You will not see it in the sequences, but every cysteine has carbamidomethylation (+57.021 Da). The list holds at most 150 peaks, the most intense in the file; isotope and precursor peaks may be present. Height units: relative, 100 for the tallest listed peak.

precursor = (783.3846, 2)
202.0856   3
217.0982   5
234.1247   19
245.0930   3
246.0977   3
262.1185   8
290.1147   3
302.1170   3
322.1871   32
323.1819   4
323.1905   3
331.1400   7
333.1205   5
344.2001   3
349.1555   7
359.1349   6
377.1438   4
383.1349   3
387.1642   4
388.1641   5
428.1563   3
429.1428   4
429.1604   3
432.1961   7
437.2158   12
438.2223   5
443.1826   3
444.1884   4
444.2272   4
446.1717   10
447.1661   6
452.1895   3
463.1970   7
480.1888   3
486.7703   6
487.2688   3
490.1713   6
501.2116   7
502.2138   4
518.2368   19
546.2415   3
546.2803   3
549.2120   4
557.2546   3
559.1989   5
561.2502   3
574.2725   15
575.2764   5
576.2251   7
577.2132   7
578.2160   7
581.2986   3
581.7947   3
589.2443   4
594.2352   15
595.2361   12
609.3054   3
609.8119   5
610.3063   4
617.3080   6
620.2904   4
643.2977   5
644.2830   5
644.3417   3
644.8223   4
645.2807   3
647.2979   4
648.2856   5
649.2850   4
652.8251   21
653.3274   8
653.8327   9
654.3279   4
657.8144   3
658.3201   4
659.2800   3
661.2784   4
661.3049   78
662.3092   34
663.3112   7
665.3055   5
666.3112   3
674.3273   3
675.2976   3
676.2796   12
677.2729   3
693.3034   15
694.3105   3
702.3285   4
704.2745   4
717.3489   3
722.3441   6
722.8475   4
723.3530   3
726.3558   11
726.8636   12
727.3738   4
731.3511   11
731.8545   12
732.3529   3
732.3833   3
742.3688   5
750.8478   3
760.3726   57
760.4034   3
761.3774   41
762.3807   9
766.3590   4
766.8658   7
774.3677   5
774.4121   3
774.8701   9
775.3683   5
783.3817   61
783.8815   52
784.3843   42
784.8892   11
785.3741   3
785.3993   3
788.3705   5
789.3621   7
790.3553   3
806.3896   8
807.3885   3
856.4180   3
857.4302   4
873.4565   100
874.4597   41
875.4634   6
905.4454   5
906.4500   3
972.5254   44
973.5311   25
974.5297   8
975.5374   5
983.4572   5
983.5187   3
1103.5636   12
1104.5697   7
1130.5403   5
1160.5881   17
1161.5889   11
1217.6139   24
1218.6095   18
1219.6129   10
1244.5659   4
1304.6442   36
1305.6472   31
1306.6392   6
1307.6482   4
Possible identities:
#1 NFAGGM(ox)VLVSHDFR 0.99
Chemical formula: C69H104N20O20S
Monoisotopic mass: 1564.7456 Da
Bond coverage: 10 of 13
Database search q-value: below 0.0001
Measured neutral mass: 1564.755 Da
Fragment assignments: 322.19 = y2, 437.22 = y3, 574.27 = y4, 661.30 = y5, 760.37 = y6, 873.46 = y7, 972.53 = y8, 486.77 = y8++, 617.31 = y11++, 1304.64 = y12, 652.83 = y12++, 726.36 = y13++, 262.12 = b2, 594.24 = b6, 693.30 = b7, 806.39 = b8, 905.45 = b9, 1244.57 = b12, 557.25 = y4-NH3, 643.30 = y5-H2O, 644.28 = y5-NH3, 742.37 = y6-H2O, 717.35 = y13-H2O++, 245.09 = b2-NH3, 576.23 = b6-H2O, 577.21 = b6-NH3, 675.30 = b7-H2O, 676.28 = b7-NH3, 788.37 = b8-H2O, 789.36 = b8-NH3, 234.12 = a2, 665.31 = a7, 774.37 = parent-H2O++, 774.87 = parent-NH3++, 783.38 = parent++, 333.12 = int. AGGM(ox), 323.19 = y2 isotope, 438.22 = y3 isotope, 487.27 = y8++ isotope, 575.28 = y4 isotope, 595.24 = b6 isotope, 645.28 = y5-NH3 isotope, 653.33 = y12++ isotope, 653.83 = y12++ 2nd isotope, 662.31 = y5 isotope, 663.31 = y5 2nd isotope, 666.31 = a7 isotope, 694.31 = b7 isotope, 726.86 = y13++ isotope, 761.38 = y6 isotope, 762.38 = y6 2nd isotope, 775.37 = parent-NH3++ isotope, 783.88 = parent++ isotope, 784.38 = parent++ 2nd isotope, 784.89 = parent++ 3rd isotope, 807.39 = b8 isotope, 874.46 = y7 isotope, 875.46 = y7 2nd isotope, 906.45 = b9 isotope, 973.53 = y8 isotope, 974.53 = y8 2nd isotope, 975.54 = y8 3rd isotope, 1305.65 = y12 isotope, 1306.64 = y12 2nd isotope, 1307.65 = y12 3rd isotope

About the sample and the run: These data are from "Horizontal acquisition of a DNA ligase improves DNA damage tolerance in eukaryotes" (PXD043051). Species sampled: Adineta vaga. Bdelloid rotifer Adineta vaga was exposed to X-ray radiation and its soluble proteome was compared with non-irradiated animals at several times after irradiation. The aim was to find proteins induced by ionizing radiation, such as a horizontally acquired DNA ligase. Recorded for this sample: material: whole animal soluble protein extract. Proteolytic enzyme: trypsin. Instrument = timsTOF Pro.